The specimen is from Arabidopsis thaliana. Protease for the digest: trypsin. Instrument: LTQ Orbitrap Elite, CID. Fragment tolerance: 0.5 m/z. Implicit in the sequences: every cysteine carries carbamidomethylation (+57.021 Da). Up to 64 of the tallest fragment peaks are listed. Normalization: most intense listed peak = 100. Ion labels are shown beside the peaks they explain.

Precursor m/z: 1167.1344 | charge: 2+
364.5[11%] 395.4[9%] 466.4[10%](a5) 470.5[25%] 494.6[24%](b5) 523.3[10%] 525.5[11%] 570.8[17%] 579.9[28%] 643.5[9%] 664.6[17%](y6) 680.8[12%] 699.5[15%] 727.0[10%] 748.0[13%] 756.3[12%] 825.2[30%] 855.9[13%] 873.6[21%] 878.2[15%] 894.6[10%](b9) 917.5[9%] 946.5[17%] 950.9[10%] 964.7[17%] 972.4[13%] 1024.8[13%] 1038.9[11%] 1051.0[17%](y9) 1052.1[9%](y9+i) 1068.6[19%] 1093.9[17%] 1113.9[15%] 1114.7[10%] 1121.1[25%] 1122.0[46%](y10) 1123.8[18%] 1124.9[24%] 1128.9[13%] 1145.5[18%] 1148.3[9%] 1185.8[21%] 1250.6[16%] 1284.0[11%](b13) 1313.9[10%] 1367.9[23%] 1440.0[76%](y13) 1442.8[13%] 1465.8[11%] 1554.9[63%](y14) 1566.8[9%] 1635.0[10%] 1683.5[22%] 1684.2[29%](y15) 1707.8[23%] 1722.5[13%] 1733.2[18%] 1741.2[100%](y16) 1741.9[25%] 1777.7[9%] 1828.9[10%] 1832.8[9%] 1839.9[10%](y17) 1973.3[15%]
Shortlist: {"VPIALVGEN[Deamidated]GNFASWLYIAAVK": 0.90}
Modifications: deamidation on N9
Bonds covered: 8 of 21
Order not fixed by the main ion series: V1-L5, G10-F12, S14-L16, Y17-K22